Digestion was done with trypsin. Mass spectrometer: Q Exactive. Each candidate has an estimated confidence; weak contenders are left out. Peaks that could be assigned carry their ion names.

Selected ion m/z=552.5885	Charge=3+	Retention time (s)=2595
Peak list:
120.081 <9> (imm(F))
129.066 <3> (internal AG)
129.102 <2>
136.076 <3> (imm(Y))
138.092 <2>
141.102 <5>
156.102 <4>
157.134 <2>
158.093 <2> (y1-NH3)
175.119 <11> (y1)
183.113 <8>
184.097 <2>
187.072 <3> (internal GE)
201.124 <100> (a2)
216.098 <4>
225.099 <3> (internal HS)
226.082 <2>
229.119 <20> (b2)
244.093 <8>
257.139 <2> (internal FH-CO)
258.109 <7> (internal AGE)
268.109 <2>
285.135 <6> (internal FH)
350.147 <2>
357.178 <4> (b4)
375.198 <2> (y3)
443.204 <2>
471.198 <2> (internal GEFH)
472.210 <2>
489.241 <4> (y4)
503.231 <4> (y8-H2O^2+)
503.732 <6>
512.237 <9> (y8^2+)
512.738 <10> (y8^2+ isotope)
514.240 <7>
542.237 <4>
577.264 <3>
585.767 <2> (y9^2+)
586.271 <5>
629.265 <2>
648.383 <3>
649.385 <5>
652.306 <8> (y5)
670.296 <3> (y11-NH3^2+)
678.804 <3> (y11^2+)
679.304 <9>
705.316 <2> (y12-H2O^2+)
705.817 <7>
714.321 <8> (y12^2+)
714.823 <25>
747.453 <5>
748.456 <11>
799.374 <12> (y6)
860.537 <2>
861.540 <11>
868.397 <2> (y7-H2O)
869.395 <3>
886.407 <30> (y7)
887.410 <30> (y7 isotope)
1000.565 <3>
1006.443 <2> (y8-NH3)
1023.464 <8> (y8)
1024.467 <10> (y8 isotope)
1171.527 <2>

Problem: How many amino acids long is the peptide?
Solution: It contains 14 residues.

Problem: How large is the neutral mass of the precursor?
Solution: A neutral mass of 1654.744 Da follows from (m/z − 1.00728) × 3.

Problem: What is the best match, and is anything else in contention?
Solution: DLAGEFHSFYNAER
Match confidence: secure, 99%

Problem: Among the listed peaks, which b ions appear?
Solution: b2 and b4.

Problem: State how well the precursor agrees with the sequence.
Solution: The expected m/z is 552.5865, making the error +3.7 ppm.

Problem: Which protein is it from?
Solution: Arginine--tRNA ligase (argS, A0AA88ZAW1, Burkholderia cepacia), residues 542 to 555; it is shared, with other genes numbering 1.